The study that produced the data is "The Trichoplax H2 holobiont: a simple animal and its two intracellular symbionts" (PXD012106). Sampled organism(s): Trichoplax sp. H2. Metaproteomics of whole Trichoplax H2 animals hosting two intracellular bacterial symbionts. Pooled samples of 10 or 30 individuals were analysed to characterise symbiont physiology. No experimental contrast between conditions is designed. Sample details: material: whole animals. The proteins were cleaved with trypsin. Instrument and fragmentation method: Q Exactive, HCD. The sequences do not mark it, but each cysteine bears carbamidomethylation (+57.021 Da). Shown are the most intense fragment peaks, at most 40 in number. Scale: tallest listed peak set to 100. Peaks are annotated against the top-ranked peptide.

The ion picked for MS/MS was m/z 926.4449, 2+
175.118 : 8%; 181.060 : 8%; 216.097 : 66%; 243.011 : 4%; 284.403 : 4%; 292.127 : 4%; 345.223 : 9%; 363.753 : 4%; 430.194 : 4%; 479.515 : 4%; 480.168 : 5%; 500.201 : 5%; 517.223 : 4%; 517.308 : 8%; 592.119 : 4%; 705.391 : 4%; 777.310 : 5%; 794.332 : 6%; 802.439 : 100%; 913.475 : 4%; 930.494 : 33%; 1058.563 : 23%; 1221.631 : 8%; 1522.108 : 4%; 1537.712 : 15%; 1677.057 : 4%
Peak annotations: 175.118 y1 +R; 345.223 y3 +GI; 517.308 y5 +TA; 705.391 y7 +ST; 802.439 y8 +P; 930.494 y9 +Q; 1058.563 y10 +Q; 1221.631 y11 +Y; 1537.712 y14 +DSN; 216.097 b2 +SQ; 430.194 b4 +VD; 517.223 b5 +S; 794.332 b7 +NY; 913.475 y9-NH3; 500.201 b5-NH3; 777.310 b7-NH3; 292.127 int(YQ); 480.168 int(DSNY)
Proposed peptide: SQVDSNYQQPSTTAGIR (almost certain, 99%)
Modified residues: none
Error: -0.3 ppm
Matched intensity: 90%
Backbone bonds with an ion: 12 of 16